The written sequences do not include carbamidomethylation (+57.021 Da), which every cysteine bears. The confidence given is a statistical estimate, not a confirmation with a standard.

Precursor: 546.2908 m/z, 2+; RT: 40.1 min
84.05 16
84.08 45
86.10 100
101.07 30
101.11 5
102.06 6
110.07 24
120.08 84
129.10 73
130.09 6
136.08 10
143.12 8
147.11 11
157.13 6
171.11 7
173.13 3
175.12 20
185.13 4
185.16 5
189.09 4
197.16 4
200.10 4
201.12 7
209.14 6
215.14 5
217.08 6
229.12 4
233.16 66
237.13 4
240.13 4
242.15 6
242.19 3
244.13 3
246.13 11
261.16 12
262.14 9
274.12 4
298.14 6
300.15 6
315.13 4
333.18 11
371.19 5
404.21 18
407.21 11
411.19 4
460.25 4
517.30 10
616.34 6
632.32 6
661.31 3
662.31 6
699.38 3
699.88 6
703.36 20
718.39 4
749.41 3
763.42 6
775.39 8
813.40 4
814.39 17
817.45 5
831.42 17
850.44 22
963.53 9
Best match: FLQADIAADK (prob. 99%)
Monoisotopic mass: 1090.5659 Da | Precursor mass error: +1.1 ppm | Intensity explained: 73% | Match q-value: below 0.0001 | From protein: DNA-directed RNA polymerase subunit beta (rpoB, Q1D7U3) | Order not shown by the fragments: F1-L2
Identified fragments:
| m/z | ion |
|---|---|
| 84.05 | imm Q-NH3 |
| 84.08 | imm K-NH3 |
| 86.10 | imm L/I |
| 101.07 | imm Q |
| 101.11 | imm K |
| 120.08 | imm F |
| 129.10 | y1-H2O |
| 130.09 | y1-NH3 |
| 147.11 | y1 |
| 157.13 | internal IA-CO |
| 185.13 | internal IA |
| 200.10 | internal QA |
| 201.12 | internal DI-CO |
| 229.12 | internal DI |
| 233.16 | a2 |
| 242.15 | internal LQ |
| 244.13 | y2-H2O |
| 261.16 | b2 |
| 262.14 | y2 |
| 300.15 | internal ADI |
| 315.13 | internal QAD |
| 333.18 | y3 |
| 371.19 | internal ADIA |
| 404.21 | y4 |
| 407.21 | y8-H2O++ |
| 460.25 | b4 |
| 517.30 | y5 |
| 632.32 | y6 |
| 703.36 | y7 |
| 813.40 | b8-NH3 |
| 814.39 | y8-NH3 |
| 831.42 | y8 |

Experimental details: Sample origin: Myxococcus xanthus DK 1622. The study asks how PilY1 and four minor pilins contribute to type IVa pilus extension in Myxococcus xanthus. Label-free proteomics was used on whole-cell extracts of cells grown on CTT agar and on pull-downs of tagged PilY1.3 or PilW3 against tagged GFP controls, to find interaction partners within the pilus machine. Digest: trypsin. Note that the instrument was Q Exactive.